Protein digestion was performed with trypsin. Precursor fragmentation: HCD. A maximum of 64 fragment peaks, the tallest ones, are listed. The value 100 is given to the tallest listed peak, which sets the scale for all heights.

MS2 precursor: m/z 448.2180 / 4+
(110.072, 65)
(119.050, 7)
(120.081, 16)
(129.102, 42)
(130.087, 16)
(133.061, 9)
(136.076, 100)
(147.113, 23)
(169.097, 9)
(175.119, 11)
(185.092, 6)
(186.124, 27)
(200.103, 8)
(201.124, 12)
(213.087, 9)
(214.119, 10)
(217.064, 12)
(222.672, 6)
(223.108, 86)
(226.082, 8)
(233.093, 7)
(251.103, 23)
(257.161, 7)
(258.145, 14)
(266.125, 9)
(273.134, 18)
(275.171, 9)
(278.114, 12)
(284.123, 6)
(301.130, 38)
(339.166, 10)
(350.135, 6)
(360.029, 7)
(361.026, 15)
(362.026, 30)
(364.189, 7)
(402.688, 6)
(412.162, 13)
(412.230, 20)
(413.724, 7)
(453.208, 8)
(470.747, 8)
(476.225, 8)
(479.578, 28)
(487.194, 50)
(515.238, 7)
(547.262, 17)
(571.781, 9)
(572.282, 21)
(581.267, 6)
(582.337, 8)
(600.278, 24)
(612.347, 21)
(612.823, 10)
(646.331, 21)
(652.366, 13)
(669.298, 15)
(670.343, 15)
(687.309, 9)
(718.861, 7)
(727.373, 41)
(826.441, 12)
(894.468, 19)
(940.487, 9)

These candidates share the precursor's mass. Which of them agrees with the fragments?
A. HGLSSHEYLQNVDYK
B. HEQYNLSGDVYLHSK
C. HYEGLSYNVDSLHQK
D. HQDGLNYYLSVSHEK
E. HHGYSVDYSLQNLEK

Selected: C, HYEGLSYNVDSLHQK. Looking at matched b and y ions, we get 1 for A, 1 for B, 14 for C, 2 for D and 1 for E.

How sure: high
Interpreted peaks: y1 = 147.113, y2 = 275.171, y3 = 412.230, y5 = 612.347, y6 = 727.373, y6 2+ = 364.189, y7 = 826.441, y7 2+ = 413.724, y8 = 940.487, y8 2+ = 470.747, b2 = 301.130, b4 = 487.194, b5 = 600.278, b6 = 687.309, y1-H2O = 129.102, y1-NH3 = 130.087, y2-H2O = 257.161, y2-NH3 = 258.145, b3-H2O = 412.162, b6-H2O = 669.298, a2 = 273.134, a5 = 572.282, int NV-CO = 186.124, int LS = 201.124, int NV = 214.119, int SY-CO = 223.108, int SY-H2O = 233.093, int SY = 251.103, int HQ = 266.125, int YN = 278.114, int YEG = 350.135, int DSLH = 453.208, imm(H) = 110.072, imm(Y) = 136.076